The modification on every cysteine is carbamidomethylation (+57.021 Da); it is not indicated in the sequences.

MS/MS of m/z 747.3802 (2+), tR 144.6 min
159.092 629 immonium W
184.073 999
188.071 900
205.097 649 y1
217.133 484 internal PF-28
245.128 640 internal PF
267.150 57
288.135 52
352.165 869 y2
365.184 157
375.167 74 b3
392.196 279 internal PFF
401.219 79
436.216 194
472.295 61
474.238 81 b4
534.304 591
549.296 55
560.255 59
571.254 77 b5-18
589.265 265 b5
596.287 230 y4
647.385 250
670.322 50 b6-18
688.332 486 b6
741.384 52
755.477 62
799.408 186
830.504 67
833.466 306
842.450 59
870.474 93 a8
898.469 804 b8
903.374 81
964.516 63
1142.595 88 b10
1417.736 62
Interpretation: KMDVDVPLPFFW
Chance of being right: 99%
Close rivals: -
Modifications: none
Calculated mass: 1492.7425 Da
Precursor error: +2.3 ppm
Intensity explained: 57%
Cleavages seen: 7 of 11
Neutral mass: 1492.746 Da
Peptide ends: one end was not made by the enzyme
Order taken from the database: K1-D3, P7-L8, P9-F10

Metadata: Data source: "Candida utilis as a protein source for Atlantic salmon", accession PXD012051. The sample originates from Salmo salar. Experimental condition: material: blood plasma. Proteins were subjected to digestion with trypsin. Which instrument? Q Exactive.